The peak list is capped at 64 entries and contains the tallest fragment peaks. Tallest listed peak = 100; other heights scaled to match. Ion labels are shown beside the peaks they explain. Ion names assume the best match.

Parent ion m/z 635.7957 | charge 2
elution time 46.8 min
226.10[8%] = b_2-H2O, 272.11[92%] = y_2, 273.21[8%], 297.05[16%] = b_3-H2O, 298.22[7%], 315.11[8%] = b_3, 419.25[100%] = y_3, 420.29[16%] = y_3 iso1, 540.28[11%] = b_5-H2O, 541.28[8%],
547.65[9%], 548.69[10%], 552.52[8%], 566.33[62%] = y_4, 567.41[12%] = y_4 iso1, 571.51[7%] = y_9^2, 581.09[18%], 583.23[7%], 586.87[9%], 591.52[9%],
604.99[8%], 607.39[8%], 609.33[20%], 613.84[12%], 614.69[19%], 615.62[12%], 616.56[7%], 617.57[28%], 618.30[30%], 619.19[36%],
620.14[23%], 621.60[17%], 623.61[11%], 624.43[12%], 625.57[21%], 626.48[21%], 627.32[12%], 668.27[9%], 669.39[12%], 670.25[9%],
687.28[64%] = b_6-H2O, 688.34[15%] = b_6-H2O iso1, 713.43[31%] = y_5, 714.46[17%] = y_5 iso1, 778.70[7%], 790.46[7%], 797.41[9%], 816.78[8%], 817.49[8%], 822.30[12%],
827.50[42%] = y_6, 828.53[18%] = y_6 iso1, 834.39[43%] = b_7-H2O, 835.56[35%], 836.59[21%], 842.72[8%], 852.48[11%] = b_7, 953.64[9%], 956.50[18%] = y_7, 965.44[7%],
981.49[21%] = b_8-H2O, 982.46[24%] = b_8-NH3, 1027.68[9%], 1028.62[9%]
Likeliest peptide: ENAENFFFPR (99%)
Cleavages seen: 7 of 9
Protein: CSD domain-containing protein (Tb07.6C8.200, Q57UC8)
Taxon: Trypanosoma brucei
Order taken from the database: N2-A3, P9-R10

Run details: The material is from Trypanosoma brucei brucei TREU927. Experimental condition: strain: TREU927; material: affinity-purified mitoribosomal small subunit assembly intermediate. Protein cleavage by trypsin. Instrument: LTQ Orbitrap Elite. Fragments were measured at unit resolution, so match them within 0.5 m/z.